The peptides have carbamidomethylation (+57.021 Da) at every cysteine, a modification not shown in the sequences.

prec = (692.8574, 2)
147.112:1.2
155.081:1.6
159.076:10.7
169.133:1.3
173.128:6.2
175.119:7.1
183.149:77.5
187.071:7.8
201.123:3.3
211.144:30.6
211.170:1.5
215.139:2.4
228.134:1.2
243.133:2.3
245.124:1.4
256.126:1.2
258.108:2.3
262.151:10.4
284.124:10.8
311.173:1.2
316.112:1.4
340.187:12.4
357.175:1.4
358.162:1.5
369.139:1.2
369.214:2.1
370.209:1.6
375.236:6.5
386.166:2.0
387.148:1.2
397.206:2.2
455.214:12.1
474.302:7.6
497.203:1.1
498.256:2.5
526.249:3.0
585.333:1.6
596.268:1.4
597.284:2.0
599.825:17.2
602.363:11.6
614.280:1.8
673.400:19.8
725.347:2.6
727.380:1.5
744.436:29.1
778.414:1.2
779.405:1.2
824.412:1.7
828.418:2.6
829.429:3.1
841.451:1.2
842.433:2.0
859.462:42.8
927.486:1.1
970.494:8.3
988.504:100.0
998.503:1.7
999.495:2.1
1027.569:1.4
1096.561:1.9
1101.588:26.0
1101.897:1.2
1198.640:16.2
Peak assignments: {"988.504": "y9", "183.149": "internal PI-CO", "859.462": "y8", "211.144": "internal PI", "744.436": "y7", "1101.588": "y10", "673.400": "y6", "599.825": "y11²⁺", "1198.640": "y11", "340.187": "internal EPI", "455.214": "internal PIED", "602.363": "y5", "284.124": "b3", "159.076": "a2", "262.151": "y2", "970.494": "y9-H2O", "187.071": "b2", "474.302": "y4", "175.119": "y1", "375.236": "y3", "173.128": "internal IS-CO", "201.123": "internal IS", "526.249": "b5", "498.256": "a5", "215.139": "internal IE-CO", "243.133": "internal IE", "258.108": "internal DAA", "397.206": "b4", "369.214": "a4", "597.284": "internal PIEDAA", "386.166": "internal DAAQ", "842.433": "y8-NH3", "585.333": "y5-NH3", "370.209": "internal AAQV", "358.162": "internal IED", "316.112": "internal EDA", "245.124": "y2-NH3", "387.148": "internal EDAA", "841.451": "y8-H2O", "228.134": "internal QV", "256.126": "a3"}
Top candidate: GEPIEDAAQVISR
How sure: secure
Other possibilities: -
Modified residues: none
Elemental formula: C58H97N17O22
Calculated mass: 1383.6994 Da
Precursor error: +0.6 ppm
Explained intensity: 93%
Cleavages seen: 11 of 12
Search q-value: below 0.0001
Order not shown by the fragments: G1-E2

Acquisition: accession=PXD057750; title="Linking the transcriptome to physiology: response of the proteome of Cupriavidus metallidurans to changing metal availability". Species of origin: Cupriavidus metallidurans CH34. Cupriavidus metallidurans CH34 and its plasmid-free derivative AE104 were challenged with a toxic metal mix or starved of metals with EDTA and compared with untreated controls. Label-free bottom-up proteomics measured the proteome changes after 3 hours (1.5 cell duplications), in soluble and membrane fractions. Sample conditions: medium: Tris-buffered mineral salt medium with sodium gluconate. Enzymatic digestion was performed using trypsin. Instrument and fragmentation method: Orbitrap Exploris 480, HCD.